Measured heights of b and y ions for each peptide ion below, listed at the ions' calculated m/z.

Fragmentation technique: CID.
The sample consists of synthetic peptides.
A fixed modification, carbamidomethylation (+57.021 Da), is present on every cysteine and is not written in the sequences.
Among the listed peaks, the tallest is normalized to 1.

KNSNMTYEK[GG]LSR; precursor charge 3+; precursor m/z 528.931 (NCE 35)
175.119=0.13 [y(1)]
243.145=0.10 [b(2)]
262.151=0.69 [y(2)]
288.134=0.02 [b(5)++]
309.190=0.19 [y(4)++]
330.177=0.20 [b(3)]
338.658=0.11 [b(6)++]
373.711=0.14 [y(5)++]
375.235=1.00 [y(3)]
420.189=0.04 [b(7)++]
444.220=0.13 [b(4)]
455.243=0.77 [y(6)++]
484.711=0.03 [b(8)++]
505.767=0.26 [y(7)++]
571.287=0.06 [y(8)++]
575.261=0.40 [b(5)]
605.780=0.29 [b(9)++]
617.373=0.85 [y(4)]
628.309=0.06 [y(9)++]
662.322=0.35 [b(10)++]
671.825=0.22 [y(10)++]
676.308=0.54 [b(6)]
705.838=0.28 [b(11)++]
728.846=0.56 [y(11)++]
746.416=0.75 [y(5)]
839.372=0.34 [b(7)]
909.479=0.41 [y(6)]
968.414=0.22 [b(8)]
1010.527=0.09 [y(7)]
1141.567=0.02 [y(8)]

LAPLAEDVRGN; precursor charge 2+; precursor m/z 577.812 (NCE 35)
282.181=0.01 [b(3)]
346.183=0.02 [y(3)]
395.265=0.01 [b(4)]
445.252=0.04 [y(4)]
466.302=0.03 [b(5)]
485.751=1.00 [y(9)++]
511.785=0.03 [b(10)++]
521.270=0.02 [y(10)++]
560.279=0.07 [y(5)]
689.321=0.05 [y(6)]
760.358=0.05 [y(7)]
809.440=0.01 [b(8)]
965.541=0.02 [b(9)]
970.495=0.03 [y(9)]

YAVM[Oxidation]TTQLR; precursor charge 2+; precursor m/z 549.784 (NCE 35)
175.119=0.05 [y(1)]
235.108=0.34 [b(2)]
288.203=0.16 [y(2)]
334.176=0.15 [b(3)]
383.200=0.07 [y(6)++]
416.262=0.12 [y(3)]
432.734=1.00 [y(7)++]
468.253=0.10 [y(8)++]
481.212=0.19 [b(4)]
517.309=0.38 [y(4)]
582.259=0.07 [b(5)]
618.357=0.63 [y(5)]
683.307=0.03 [b(6)]
765.392=0.91 [y(6)]
811.365=0.09 [b(7)]
864.461=0.42 [y(7)]
924.450=0.07 [b(8)]
935.498=0.07 [y(8)]